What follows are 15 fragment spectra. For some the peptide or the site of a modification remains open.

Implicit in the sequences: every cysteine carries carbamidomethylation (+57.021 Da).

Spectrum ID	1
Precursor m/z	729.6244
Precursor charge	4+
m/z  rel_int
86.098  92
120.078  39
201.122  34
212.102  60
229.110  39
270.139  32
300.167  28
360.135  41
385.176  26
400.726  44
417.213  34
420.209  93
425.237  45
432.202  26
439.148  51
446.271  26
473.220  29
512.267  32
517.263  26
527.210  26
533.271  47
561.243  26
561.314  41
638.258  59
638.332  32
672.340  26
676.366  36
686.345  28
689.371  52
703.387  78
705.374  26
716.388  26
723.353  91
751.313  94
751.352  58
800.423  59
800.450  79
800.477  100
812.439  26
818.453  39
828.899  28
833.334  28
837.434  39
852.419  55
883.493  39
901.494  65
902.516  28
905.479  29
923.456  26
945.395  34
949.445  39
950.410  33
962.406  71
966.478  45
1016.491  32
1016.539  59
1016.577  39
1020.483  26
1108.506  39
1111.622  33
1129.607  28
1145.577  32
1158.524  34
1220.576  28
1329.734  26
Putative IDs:
#1 FMCAQLPNPVLDSISIIDTPGILSGEK (highly likely)
Modified residues: only the fixed ones
Elemental formula: C129H211N31O41S2
Species: Homo sapiens
Measured neutral mass: 2914.468 Da
Peak assignments:
- 86.098: Imm-L/I
- 120.078: Imm-F
- 360.135: internal CAQ
- 400.726: y8^2
- 420.209: y4
- 425.237: internal PVLD
- 439.148: b3
- 512.267: internal PVLDS
- 703.387: y7
- 751.313: b6
- 800.450: y8
- 883.493: y9-H2O
- 901.494: y9
- 945.395: b8-NH3
- 962.406: b8
- 1016.539: y10
- 1129.607: y11
- 1158.524: b10
- 1329.734: y13

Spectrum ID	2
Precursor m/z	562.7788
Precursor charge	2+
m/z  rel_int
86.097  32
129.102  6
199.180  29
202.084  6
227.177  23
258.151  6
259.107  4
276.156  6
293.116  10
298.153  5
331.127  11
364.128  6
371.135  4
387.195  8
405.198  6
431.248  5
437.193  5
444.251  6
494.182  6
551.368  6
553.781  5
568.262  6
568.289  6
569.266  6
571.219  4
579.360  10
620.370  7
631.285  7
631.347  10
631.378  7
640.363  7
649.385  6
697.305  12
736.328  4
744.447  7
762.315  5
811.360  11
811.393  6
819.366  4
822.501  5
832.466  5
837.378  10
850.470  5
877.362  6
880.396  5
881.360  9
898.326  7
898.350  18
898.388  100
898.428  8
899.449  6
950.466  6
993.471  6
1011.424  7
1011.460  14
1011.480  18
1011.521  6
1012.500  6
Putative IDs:
#1 ILSNEYEEK (almost certain)
Modified residues: none
Elemental formula: C49H77N11O19
Species: Homo sapiens
Measured neutral mass: 1123.543 Da
Peak assignments:
- 86.097: Imm-L/I
- 129.102: y1-H2O
- 199.180: a2
- 202.084: internal SN
- 227.177: b2
- 276.156: y2
- 293.116: internal EY
- 331.127: internal SNE
- 387.195: y3-H2O
- 405.198: y3
- 553.781: precursor-H2O^2
- 568.262: y4
- 697.305: y5
- 811.360: y6
- 881.360: y7-NH3
- 898.388: y7
- 993.471: y8-H2O
- 1011.460: y8

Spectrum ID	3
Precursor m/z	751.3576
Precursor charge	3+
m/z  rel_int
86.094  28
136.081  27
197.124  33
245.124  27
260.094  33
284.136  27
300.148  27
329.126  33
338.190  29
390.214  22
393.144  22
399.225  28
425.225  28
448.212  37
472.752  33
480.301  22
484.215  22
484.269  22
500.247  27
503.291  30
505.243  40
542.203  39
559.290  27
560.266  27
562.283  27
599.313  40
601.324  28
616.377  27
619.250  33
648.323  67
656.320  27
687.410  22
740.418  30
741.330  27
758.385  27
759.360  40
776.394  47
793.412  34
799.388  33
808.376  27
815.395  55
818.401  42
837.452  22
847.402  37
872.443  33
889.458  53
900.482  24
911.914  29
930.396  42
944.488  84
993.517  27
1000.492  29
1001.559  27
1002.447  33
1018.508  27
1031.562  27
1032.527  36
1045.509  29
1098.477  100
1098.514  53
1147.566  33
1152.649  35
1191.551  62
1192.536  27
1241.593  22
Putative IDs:
#1 ESLDDLFQICSPCAIASGLR (highly likely)
Modified residues: only the fixed ones
Elemental formula: C95H154N26O33S2
Species: Homo sapiens
Measured neutral mass: 2251.051 Da
Peak assignments:
- 86.094: Imm-L/I
- 472.752: y9^2
- 503.291: y5
- 542.203: b5-H2O
- 616.377: y6
- 687.410: y7
- 944.488: y9
- 1018.508: y18^2
- 1191.551: y11

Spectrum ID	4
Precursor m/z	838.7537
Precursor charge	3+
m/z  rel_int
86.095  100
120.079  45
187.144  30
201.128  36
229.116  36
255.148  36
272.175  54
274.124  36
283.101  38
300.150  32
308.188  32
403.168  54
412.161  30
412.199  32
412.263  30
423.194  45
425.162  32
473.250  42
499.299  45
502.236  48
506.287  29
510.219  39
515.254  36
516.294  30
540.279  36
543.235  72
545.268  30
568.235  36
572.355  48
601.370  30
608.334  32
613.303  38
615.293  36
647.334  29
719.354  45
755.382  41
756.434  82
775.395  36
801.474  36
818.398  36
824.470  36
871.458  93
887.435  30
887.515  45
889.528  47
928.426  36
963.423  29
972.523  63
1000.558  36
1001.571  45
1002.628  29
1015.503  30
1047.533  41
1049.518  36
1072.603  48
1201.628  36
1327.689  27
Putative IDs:
#1 CLEVLQASDNAIESLDGVTNLPR (highly likely)
Modified residues: only the fixed ones
Elemental formula: C105H176N30O39S
Species: Homo sapiens
Measured neutral mass: 2513.239 Da
Peak assignments:
- 86.095: Imm-L/I
- 255.148: y2-NH3
- 272.175: y2
- 274.124: b2
- 403.168: b3
- 499.299: y4
- 502.236: b4
- 756.434: y7
- 871.458: y8
- 1047.533: y20-H2O^2

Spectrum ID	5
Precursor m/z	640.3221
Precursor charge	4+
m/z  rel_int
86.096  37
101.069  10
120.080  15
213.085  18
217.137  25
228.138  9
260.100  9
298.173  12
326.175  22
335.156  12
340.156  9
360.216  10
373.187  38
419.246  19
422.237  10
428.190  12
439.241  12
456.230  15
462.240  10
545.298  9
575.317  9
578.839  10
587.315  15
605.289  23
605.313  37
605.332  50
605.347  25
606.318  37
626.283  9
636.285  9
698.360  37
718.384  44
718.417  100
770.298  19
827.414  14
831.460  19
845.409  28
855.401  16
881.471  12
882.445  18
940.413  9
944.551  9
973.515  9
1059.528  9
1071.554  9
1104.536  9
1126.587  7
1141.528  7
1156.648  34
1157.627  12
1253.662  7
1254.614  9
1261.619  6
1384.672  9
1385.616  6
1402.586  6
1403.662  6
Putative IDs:
#1 LMQLTEEPQNSMPDIIIWMIR (highly likely)
Modified residues: none
Elemental formula: C113H184N28O33S3
Species: Homo sapiens
Measured neutral mass: 2557.259 Da
Peak assignments:
- 86.096: Imm-L/I
- 217.137: a2
- 326.175: internal PDI
- 373.187: b3
- 419.246: y3
- 578.839: y9^2
- 587.315: b5
- 605.332: y4
- 698.360: b6-H2O
- 718.417: y5
- 845.409: b7
- 1156.648: y9
- 1385.616: b12-NH3

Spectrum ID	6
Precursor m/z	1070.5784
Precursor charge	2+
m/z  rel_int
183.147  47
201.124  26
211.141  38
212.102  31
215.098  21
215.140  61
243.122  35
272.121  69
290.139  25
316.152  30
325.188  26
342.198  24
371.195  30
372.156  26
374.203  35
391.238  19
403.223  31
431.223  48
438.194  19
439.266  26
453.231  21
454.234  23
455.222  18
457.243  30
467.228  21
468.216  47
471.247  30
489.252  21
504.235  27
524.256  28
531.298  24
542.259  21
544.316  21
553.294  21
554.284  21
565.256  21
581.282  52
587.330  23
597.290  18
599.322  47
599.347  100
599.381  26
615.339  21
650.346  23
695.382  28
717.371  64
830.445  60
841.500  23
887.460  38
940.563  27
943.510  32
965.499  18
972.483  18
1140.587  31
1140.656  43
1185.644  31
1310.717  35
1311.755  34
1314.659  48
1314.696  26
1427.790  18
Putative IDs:
#1 EIVDPLYGIAEVEIPNIQK (highly likely)
Modified residues: none
Elemental formula: C98H158N22O31
Species: Homo sapiens
Measured neutral mass: 2139.142 Da
Peak assignments:
- 215.140: a2
- 342.198: b3
- 554.284: b5
- 599.347: y5
- 830.445: b7
- 887.460: b8
- 940.563: y8
- 1310.717: y12

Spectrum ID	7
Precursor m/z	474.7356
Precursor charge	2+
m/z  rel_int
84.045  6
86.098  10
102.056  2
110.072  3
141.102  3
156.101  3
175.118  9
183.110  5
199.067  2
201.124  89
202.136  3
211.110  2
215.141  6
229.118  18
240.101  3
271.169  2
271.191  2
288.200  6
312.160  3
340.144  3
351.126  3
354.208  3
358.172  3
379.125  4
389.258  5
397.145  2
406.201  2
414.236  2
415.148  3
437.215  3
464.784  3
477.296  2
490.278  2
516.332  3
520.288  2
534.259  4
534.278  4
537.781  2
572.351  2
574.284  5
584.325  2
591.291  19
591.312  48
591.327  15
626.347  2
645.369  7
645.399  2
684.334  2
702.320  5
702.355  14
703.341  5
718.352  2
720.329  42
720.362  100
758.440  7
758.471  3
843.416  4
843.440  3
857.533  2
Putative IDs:
#1 DLEDSTLR (highly likely)
Modified residues: none
Elemental formula: C38H65N11O17
Species: Homo sapiens
Measured neutral mass: 947.457 Da
Peak assignments:
- 84.045: Imm-E-H2O
- 86.098: Imm-L/I
- 102.056: Imm-E
- 175.118: y1
- 201.124: a2
- 211.110: b2-H2O
- 215.141: internal TL
- 229.118: b2
- 288.200: y2
- 340.144: b3-H2O
- 389.258: y3
- 574.284: y5-NH3
- 591.312: y5
- 702.355: y6-H2O
- 720.362: y6

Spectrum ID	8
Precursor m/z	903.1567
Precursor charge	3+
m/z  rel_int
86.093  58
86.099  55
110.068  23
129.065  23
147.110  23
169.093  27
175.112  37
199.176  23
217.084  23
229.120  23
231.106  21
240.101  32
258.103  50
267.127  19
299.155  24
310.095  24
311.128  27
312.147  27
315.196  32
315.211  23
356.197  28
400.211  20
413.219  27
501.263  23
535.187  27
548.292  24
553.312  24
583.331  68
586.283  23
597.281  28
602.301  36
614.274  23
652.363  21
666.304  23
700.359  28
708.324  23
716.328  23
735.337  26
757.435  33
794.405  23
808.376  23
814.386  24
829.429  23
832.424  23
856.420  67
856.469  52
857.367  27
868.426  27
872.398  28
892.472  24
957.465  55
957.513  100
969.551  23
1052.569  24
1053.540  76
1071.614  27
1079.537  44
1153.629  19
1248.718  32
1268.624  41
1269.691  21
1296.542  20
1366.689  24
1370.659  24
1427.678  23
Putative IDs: unassigned
Measured neutral mass: 2706.448 Da

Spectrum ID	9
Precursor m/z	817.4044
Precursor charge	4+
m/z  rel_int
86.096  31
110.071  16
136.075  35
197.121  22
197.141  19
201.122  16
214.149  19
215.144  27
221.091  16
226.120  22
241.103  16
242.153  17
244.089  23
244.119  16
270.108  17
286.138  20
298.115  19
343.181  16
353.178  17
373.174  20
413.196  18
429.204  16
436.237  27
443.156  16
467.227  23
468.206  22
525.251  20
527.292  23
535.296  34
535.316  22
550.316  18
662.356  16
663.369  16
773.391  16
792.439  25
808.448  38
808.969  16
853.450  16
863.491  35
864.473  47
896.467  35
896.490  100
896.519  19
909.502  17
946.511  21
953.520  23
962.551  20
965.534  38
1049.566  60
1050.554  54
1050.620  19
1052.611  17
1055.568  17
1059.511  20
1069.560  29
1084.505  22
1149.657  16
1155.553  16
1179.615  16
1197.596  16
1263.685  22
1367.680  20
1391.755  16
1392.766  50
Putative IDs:
#1 VHGQLPLYGMTIEESEDEWGVPHCLTLR (about even)
Measured neutral mass: 3265.588 Da
Peak assignments:
- 86.096: Imm-L/I
- 110.071: Imm-H
- 136.075: Imm-Y
- 535.296: b5
- 662.356: y5
- 896.467: y7
- 1197.596: b11
- 1367.680: y11

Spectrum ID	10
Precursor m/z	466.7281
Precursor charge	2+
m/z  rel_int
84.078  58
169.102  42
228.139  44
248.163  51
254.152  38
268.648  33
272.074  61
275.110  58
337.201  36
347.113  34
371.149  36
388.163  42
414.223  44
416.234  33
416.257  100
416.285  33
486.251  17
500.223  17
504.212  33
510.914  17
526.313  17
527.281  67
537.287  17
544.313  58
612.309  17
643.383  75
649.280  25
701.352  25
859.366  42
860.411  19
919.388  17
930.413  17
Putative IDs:
#1 ECVQPATK (more likely than not)
Measured neutral mass: 931.442 Da
Peak assignments:
- 248.163: y2
- 272.074: b2-H2O
- 388.163: internal CVQ
- 416.257: y4
- 527.281: y5-NH3
- 544.313: y5
- 643.383: y6

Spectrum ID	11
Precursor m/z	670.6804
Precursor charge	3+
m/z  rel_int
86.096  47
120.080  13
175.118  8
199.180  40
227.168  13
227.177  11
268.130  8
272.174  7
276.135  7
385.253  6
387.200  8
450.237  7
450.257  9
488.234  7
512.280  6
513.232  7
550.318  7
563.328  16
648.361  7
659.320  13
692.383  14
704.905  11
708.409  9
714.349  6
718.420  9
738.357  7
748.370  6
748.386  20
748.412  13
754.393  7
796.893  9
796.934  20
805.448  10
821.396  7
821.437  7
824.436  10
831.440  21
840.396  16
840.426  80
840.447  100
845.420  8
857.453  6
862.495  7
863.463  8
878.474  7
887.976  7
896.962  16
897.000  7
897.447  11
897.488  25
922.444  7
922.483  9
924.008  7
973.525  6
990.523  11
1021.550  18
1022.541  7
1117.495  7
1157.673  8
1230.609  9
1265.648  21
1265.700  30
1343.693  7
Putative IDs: not identified
Measured neutral mass: 2009.019 Da

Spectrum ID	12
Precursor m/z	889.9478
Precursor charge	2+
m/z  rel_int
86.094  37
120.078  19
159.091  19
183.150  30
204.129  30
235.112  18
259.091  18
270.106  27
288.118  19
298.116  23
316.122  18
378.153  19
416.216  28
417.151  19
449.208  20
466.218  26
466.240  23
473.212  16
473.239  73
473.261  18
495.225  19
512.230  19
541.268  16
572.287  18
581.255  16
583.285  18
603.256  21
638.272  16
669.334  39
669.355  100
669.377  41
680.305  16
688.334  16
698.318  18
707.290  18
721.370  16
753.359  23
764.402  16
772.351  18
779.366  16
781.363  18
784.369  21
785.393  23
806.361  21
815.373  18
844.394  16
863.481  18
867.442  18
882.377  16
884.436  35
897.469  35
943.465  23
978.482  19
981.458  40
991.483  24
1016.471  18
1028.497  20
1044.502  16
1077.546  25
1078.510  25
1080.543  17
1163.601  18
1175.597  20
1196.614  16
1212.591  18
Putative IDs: unidentified
Measured neutral mass: 1777.881 Da

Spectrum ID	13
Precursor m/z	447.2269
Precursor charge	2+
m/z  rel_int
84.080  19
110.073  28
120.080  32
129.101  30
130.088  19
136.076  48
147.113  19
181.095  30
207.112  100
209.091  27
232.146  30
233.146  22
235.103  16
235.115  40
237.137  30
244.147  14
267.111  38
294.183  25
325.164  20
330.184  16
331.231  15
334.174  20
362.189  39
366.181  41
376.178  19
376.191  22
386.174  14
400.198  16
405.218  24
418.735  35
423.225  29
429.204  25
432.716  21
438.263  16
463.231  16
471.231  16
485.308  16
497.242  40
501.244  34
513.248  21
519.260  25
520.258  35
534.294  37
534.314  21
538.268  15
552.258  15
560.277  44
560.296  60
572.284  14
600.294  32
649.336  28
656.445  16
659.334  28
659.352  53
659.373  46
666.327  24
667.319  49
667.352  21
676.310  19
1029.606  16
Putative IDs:
#1 AYVHEFK (about even)
Measured neutral mass: 892.439 Da
Peak assignments:
- 84.080: Imm-K-NH3
- 110.073: Imm-H
- 120.080: Imm-F
- 130.088: y1-NH3
- 136.076: Imm-Y
- 147.113: y1
- 207.112: a2
- 294.183: y2
- 330.184: y5^2
- 334.174: b3
- 400.198: internal YVH
- 405.218: y3-H2O
- 423.225: y3
- 471.231: b4
- 513.248: internal VHEF
- 560.277: y4
- 659.352: y5

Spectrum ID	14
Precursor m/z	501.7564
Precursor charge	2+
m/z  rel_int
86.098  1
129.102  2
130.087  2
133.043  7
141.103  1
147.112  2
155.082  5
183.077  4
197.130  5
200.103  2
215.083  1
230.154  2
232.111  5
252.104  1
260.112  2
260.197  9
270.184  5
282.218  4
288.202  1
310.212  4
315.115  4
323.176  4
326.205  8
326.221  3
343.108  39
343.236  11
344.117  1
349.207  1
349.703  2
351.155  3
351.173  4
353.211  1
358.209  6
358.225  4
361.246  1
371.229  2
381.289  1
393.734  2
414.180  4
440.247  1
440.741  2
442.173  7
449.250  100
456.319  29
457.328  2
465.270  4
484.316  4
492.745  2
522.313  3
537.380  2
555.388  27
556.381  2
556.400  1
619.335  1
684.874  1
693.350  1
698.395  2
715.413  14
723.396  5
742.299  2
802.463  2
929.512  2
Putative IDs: no confident match
Measured neutral mass: 1001.498 Da

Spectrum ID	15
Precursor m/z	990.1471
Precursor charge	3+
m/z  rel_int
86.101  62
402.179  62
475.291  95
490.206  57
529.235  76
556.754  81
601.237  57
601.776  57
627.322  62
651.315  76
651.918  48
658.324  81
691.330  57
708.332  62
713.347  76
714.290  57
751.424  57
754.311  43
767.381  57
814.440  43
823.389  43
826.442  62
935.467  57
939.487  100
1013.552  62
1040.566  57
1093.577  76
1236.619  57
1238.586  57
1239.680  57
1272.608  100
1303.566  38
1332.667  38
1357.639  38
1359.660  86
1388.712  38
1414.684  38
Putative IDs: none found
Measured neutral mass: 2967.419 Da

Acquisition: Species: Homo sapiens. Deep one-shot shotgun proteome profiling of an adult human dermal fibroblast cell line using a two-meter monolithic silica C18 capillary column without prefractionation. Triplicate measurements were merged to build a customised protein database for a project on iPS cells. Tryptic digest of 4 µg cell lysate injected directly on a 2 m, 100 µm i.d. monolithic silica C18 capillary column; 8 h gradient at 500 nL/min; TripleTOF 5600; UniProt search, 1% FDR. The peptides result from digestion with trypsin. Which instrument? TripleTOF 5600.